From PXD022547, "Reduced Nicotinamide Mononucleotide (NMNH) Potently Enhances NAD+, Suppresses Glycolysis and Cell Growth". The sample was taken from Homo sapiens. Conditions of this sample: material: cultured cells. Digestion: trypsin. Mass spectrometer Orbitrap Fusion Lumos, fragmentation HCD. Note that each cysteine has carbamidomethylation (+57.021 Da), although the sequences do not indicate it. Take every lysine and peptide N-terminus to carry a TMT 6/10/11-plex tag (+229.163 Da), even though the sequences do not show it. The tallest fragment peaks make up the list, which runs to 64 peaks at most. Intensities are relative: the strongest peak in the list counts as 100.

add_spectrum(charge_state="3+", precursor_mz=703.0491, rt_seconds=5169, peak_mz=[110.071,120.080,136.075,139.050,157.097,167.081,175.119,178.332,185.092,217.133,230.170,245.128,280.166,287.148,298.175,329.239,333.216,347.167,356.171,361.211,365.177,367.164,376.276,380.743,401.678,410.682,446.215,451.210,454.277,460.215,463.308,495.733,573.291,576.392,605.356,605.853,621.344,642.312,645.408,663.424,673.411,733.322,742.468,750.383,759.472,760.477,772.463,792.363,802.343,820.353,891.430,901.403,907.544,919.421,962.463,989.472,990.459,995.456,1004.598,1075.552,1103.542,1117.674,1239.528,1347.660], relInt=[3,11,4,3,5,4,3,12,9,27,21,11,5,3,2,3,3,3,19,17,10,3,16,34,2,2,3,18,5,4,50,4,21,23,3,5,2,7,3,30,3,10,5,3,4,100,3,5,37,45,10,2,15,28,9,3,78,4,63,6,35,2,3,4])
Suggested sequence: MPDCSVALPFPSISK
Confidence: confident
Backbone bonds with an ion: 13 of 14
Protein's organism: Homo sapiens
Precursor neutral mass: 2106.125 Da
Residues whose order the peaks leave open: P2-D3
Marked peaks: 376.276 = y1+; 463.308 = y2+; 576.392 = y3+; 663.424 = y4+; 760.477 = y5+; 380.743 = y5++; 907.544 = y6+; 454.277 = y6++; 1004.598 = y7+; 1117.674 = y8+; 361.211 = b1+; 573.291 = b3+; 733.322 = b4+; 820.353 = b5+; 919.421 = b6+; 990.459 = b7+; 1103.542 = b8+; 1347.660 = b10+; 645.408 = y4-H2O+; 742.468 = y5-H2O+; 802.343 = b5-H2O+; 901.403 = b6-H2O+; 333.216 = a1+; 792.363 = a5+; 891.430 = a6+; 962.463 = a7+; 1075.552 = a8+; 157.097 = internal-PS-CO; 167.081 = internal-PS-H2O; 185.092 = internal-PS; 217.133 = internal-PF-CO; 245.128 = internal-PF; 280.166 = internal-PSI-H2O; 298.175 = internal-PSI; 120.080 = immonium F; 230.170 = intact tag